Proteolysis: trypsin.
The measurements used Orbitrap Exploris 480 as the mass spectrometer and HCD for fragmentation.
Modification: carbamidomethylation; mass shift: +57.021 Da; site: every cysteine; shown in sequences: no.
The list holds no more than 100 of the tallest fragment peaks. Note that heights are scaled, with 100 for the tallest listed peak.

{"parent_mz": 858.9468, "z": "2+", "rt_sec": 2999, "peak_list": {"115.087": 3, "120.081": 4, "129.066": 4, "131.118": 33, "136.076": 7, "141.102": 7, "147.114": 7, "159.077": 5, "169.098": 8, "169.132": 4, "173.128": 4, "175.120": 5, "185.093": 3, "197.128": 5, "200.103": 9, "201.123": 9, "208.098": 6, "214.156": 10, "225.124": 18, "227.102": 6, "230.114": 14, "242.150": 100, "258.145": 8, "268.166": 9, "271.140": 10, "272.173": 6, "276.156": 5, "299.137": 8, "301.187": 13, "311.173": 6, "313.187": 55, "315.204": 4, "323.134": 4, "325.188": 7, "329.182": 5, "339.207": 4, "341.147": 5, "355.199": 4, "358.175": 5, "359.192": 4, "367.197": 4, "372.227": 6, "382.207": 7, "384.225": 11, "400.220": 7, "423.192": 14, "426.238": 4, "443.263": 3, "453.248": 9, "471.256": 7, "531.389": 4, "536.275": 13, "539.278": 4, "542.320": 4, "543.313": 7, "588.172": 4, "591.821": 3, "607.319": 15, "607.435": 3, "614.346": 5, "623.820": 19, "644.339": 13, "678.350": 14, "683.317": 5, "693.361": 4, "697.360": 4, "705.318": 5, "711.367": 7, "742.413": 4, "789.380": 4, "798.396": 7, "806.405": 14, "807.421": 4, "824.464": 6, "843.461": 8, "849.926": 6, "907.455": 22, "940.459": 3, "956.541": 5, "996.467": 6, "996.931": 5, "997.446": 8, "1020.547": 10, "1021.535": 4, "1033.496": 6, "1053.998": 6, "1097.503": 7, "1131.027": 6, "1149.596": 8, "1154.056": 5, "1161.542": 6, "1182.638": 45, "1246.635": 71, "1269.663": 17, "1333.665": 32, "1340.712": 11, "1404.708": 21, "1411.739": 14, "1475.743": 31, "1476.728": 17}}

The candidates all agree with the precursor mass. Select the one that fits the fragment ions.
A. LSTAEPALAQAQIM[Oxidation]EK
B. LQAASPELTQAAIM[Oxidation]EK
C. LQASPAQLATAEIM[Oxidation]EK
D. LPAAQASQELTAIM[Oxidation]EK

The peptide is LQAASPELTQAAIM[Oxidation]EK (B). Matched b and y ions by option: 5 for A, 20 for B, 11 for C and 5 for D.

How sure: almost certain
Identified fragments: 147.114 y1 | 276.156 y2 | 423.192 y3 | 536.275 y4 | 607.319 y5 | 678.350 y6 | 806.405 y7 | 907.455 y8 | 1020.547 y9 | 1149.596 y10 | 1246.635 y11 | 623.820 y11 2+ | 1333.665 y12 | 1404.708 y13 | 1475.743 y14 | 242.150 b2 | 313.187 b3 | 384.225 b4 | 471.256 b5 | 697.360 b7 | 258.145 y2-H2O | 359.192 y3-CH4SO | 543.313 y5-CH4SO | 742.413 y7-CH4SO | 789.380 y7-NH3 | 843.461 y8-CH4SO | 956.541 y9-CH4SO | 1182.638 y11-CH4SO | 591.821 y11-CH4SO 2+ | 1269.663 y12-CH4SO | 1340.712 y13-CH4SO | 1411.739 y14-CH4SO | 225.124 b2-NH3 | 367.197 b4-NH3 | 453.248 b5-H2O | 1021.535 b10-H2O | 214.156 a2 | 443.263 a5 | 159.077 int(AS) | 185.093 int(SP) | 200.103 int(QA) | 227.102 int(PE) | 230.114 int(TQ) | 271.140 int(QAA) | 358.175 int(QAAS)